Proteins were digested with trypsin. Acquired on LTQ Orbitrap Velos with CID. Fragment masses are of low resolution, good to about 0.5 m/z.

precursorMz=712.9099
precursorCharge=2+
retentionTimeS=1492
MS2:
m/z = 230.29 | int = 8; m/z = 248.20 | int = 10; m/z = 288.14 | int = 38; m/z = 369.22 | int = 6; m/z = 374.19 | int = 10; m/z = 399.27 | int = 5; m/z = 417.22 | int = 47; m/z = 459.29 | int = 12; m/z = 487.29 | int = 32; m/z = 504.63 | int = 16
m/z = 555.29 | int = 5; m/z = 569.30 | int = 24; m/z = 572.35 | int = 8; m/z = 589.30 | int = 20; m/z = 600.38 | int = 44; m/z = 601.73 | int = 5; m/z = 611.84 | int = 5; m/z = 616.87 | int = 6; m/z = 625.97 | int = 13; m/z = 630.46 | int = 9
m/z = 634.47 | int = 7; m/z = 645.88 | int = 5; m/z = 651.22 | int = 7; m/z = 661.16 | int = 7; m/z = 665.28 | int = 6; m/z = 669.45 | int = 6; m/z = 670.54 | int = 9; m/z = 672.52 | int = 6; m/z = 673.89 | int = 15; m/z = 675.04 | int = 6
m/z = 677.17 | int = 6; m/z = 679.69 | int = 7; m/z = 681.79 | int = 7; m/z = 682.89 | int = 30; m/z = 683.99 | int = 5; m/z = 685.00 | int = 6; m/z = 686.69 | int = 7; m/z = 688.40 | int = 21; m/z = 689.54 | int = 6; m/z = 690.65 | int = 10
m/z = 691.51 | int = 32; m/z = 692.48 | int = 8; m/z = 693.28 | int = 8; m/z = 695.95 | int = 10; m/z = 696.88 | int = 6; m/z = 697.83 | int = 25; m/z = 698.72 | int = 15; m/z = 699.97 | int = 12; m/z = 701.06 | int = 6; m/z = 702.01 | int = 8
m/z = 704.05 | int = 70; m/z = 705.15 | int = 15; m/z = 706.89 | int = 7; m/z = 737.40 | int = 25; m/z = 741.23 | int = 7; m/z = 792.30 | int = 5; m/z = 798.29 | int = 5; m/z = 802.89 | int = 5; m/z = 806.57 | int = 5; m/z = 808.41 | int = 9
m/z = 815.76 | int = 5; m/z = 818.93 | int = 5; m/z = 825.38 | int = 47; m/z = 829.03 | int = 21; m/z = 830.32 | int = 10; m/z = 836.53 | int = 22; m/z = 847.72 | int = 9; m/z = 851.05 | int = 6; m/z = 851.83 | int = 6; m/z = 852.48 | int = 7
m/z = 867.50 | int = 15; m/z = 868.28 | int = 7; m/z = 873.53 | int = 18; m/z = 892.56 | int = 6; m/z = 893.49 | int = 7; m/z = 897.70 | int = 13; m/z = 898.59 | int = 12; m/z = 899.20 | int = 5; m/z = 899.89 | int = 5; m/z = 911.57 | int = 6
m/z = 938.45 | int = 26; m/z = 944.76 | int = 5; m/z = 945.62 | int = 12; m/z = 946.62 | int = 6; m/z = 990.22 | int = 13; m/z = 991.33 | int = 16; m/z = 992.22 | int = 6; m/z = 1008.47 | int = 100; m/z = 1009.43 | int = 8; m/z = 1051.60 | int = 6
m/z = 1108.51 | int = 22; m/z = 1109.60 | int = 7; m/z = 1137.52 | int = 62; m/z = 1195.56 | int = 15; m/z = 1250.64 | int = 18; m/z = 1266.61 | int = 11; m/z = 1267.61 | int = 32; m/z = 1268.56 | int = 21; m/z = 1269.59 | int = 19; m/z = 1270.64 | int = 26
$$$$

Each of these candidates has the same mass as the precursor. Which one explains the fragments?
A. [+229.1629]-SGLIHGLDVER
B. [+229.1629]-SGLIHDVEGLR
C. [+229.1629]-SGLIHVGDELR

Answer: C
The b and y ions that match come to 13 for A, 17 for B and 22 for C.

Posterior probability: 99%
Interpreted peaks: [(288.14, "y2 +LR"), (417.22, "y3 +E"), (589.30, "y5 +GD"), (688.40, "y6 +V"), (825.38, "y7 +H"), (938.45, "y8 +I"), (1051.60, "y9 +L"), (1108.51, "y10 +G"), (374.19, "b2 +[+229.1629]-SG"), (487.29, "b3 +L"), (600.38, "b4 +I"), (737.40, "b5 +H"), (836.53, "b6 +V"), (893.49, "b7 +G"), (1008.47, "b8 +D"), (1137.52, "b9 +E"), (569.30, "b9++"), (1250.64, "b10 +L"), (625.97, "b10++"), (399.27, "y3-H2O"), (459.29, "a3"), (572.35, "a4"), (704.05, "precursor-H2O++"), (689.54, "y6 M+1"), (1009.43, "b8 M+1")]